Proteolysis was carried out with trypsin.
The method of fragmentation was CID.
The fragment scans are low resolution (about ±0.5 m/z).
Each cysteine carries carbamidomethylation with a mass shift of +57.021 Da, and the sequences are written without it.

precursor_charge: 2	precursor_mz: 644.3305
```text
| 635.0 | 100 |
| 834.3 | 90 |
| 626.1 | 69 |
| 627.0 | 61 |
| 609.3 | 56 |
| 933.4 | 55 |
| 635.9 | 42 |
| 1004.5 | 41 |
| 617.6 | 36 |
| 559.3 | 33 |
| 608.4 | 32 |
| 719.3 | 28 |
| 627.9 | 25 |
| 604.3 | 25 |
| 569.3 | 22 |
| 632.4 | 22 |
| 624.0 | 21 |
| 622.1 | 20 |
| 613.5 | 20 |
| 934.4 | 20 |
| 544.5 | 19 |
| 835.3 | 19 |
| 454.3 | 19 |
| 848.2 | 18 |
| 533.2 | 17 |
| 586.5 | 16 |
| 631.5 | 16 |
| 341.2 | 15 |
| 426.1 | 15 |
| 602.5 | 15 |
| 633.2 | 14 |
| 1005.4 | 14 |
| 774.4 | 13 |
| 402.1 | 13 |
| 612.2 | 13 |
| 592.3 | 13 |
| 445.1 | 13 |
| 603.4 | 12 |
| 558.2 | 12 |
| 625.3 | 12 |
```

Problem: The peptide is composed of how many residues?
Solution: It contains 13 residues.

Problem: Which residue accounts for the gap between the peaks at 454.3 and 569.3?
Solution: Gap of 115.0 observed, consistent with residue mass 115.0 for aspartate (D).

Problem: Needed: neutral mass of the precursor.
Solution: Take the m/z, subtract 1.00728, multiply what remains by 2, and you get 1286.646 Da.

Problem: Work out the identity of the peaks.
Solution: y5 at 533.2; y6 +A at 604.3; y7 +D at 719.3; y8 +D at 834.3; y9 +V at 933.4; y10 +A at 1004.5; y11++ +I at 559.3; b5 at 454.3; b6 +D at 569.3; p-H2O++ at 635.0; y8 M+1 at 835.3; y9 M+1 at 934.4; y10 M+1 at 1005.4

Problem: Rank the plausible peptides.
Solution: IGIAVDDATDAAR
Certainty: very strong
Close rivals: -